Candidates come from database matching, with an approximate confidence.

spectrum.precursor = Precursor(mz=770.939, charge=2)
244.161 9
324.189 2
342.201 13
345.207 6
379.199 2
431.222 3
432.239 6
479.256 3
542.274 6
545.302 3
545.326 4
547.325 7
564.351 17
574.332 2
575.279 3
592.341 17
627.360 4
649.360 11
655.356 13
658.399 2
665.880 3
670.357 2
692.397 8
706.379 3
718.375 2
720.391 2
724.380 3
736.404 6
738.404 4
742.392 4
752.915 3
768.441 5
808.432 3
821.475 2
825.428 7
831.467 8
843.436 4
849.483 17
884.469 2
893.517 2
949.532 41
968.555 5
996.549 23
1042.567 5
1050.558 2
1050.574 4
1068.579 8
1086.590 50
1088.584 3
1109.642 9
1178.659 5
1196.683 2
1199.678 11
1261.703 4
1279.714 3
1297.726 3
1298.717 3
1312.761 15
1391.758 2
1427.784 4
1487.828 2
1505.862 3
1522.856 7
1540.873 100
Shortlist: {"LDLLHGSLFLSTPK": 0.99}
Modified residues: none | Monoisotopic mass: 1539.8661 Da | Backbone bonds with an ion: 12 of 13 | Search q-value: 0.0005 | Precursor neutral mass: 1539.863 Da
Fragment ions:
y2: 244.16
y3: 345.21
y4: 432.24
y5: 545.33
y6: 692.40
y9: 949.53
y10: 1086.59
y11: 1199.68
y12: 1312.76
y13: 1427.78
b3: 342.20
b5: 592.34
b6: 649.36
b7: 736.40
b8: 849.48
b9: 996.55
b10: 1109.64
b11: 1196.68
b12: 1297.73
y10-H2O: 1068.58
b3-H2O: 324.19
b5-H2O: 574.33
b7-H2O: 718.38
b8-H2O: 831.47
b11-H2O: 1178.66
b12-H2O: 1279.71
a5: 564.35
a9: 968.56
prec: 1540.87
int. DLLH: 479.26

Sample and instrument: Species of origin: Mus musculus. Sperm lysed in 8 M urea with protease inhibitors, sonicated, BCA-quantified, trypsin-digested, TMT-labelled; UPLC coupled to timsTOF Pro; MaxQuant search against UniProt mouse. Digest: trypsin. Measured on timsTOF Pro. Processing: isotope clusters collapsed and converted to charge 1; other peaks left as measured.